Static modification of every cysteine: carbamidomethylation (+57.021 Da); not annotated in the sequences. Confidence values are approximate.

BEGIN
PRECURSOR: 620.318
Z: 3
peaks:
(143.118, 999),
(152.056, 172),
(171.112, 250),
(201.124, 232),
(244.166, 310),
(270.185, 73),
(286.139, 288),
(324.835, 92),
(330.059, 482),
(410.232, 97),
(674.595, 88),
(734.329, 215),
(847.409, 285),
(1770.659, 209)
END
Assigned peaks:
y2 244.166
y6 734.329
y7 847.409
b2 171.112
b3 286.139
a2 143.118
int(TV) 201.124
First choice: GLDIEGVQTVINMNMPK (very likely)
Modified residues: none | Elemental formula: C79H135N21O26S2 | Observed mass: 1857.932 Da | Order taken from the database: G1-L2, I4-V10, N12-M15, P16-K17

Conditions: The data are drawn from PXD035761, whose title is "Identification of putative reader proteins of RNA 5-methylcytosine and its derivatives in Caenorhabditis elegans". Taxonomy: Caenorhabditis elegans. Sample details: material: whole worm lysate, RNA bait pulldown; time: gravid adult; medium: NGM plates with E. coli HB101. The protease used was trypsin. Instrument: Q Exactive. These are deconvoluted peaks, so an ion of higher charge, the precursor included, can appear at its 1+ m/z.